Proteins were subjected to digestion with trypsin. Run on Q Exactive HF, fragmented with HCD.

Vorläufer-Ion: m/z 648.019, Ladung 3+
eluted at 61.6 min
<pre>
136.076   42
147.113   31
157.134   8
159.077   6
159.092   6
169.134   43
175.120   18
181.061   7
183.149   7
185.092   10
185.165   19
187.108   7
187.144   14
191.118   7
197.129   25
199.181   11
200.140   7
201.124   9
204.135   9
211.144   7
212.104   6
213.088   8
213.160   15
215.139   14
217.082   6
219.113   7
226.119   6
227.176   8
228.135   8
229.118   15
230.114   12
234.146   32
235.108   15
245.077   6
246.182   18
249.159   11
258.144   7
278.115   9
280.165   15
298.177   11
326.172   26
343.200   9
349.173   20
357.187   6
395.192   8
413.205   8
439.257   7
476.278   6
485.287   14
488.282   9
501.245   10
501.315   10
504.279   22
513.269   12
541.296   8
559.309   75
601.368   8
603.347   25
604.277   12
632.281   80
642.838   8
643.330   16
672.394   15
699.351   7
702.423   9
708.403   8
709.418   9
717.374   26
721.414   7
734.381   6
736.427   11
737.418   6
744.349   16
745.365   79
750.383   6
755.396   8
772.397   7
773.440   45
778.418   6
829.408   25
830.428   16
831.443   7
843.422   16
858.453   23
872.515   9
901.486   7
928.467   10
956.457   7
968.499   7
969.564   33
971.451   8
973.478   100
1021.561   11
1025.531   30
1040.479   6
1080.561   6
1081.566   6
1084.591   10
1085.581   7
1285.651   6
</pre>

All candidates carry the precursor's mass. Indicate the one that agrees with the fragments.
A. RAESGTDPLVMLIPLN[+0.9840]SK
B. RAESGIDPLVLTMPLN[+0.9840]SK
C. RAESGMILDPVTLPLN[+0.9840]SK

Pick C, RAESGMILDPVTLPLN[+0.9840]SK.

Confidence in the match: firm, 99%
Assigned peaks: 147.113 -> y1, 234.146 -> y2, 280.165 -> int. PVT-H2O, 298.177 -> int. PVT, 326.172 -> int. LDP, 349.173 -> y3, 357.187 -> b3, 413.205 -> int. DPVT, 439.257 -> int. ILDP, 476.278 -> y9-H2O²⁺, 485.287 -> y9²⁺, 501.245 -> b5, 541.296 -> y5-H2O, 559.309 -> y5, 632.281 -> b6, 672.394 -> y6, 717.374 -> a7, 721.414 -> y13²⁺, 745.365 -> b7, 773.440 -> y7, 858.453 -> b8, 872.515 -> y8, 956.457 -> b9-NH3, 969.564 -> y9, 973.478 -> b9, 1084.591 -> y10